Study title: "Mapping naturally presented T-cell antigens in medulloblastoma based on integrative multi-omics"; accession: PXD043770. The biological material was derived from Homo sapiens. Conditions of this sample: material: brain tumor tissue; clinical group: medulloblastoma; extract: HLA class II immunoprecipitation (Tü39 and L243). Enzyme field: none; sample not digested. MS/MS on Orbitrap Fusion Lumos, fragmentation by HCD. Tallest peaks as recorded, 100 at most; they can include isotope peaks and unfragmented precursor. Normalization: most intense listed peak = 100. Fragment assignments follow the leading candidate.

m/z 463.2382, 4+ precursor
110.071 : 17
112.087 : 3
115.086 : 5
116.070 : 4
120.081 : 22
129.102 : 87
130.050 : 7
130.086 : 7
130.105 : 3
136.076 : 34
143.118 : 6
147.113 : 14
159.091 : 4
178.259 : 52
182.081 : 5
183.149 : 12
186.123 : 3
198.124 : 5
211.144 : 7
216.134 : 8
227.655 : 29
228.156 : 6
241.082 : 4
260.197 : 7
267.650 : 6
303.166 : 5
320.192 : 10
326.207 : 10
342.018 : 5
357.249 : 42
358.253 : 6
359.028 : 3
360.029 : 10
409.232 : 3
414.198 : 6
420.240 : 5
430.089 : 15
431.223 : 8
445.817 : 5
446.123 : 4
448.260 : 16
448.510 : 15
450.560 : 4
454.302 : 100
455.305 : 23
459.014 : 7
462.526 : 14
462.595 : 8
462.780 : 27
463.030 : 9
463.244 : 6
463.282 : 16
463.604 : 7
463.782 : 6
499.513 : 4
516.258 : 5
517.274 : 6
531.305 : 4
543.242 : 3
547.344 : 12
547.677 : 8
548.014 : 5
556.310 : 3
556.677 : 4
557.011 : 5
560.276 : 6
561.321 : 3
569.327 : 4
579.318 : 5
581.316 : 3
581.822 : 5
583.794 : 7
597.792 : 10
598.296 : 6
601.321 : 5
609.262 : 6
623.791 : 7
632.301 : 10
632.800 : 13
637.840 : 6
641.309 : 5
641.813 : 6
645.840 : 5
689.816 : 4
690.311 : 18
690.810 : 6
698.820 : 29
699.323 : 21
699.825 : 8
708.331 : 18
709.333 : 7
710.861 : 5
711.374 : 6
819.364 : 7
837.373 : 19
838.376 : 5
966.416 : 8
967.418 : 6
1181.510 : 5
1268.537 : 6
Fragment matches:
  112.087 immonium R-NH3
  129.102 y1-H2O
  130.086 y1-NH3
  130.105 y1-H2O iso1
  136.076 immonium Y
  147.113 y1
  183.149 int(PL-CO)
  198.124 b2-H2O
  211.144 int(PL)
  216.134 b2
  227.655 y4++
  228.156 y4++ iso1
  260.197 y2
  303.166 b3
  357.249 y3
  358.253 y3 iso1
  414.198 b4-NH3
  431.223 b4
  454.302 y4
  455.305 y4 iso1
  516.258 b9++
  543.242 b5-NH3
  569.327 y5
  581.316 y10++
  597.792 b10++
  598.296 b10++ iso1
  632.301 b11-H2O++
  632.800 b11-H2O++ iso1
  641.309 b11++
  641.813 b11++ iso1
  645.840 y11++
  689.816 b12-H2O++
  690.311 b12-NH3++
  690.810 b12-NH3++ iso1
  698.820 b12++
  699.323 b12++ iso1
  699.825 b12++ iso2
Peptide: KSSQEEVRSYSDPPLK (confidence 99%)
Modified residues: none | Monoisotopic mass: 1848.9218 Da | Mass error: +1.0 ppm | Backbone bonds with an ion: 12 of 15 | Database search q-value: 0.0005 | Protein match: Heterogeneous nuclear ribonucleoprotein F (HNRNPF, P52597) | Location: 185-200 | Stretches of unproven order: K1-S2, V7-S9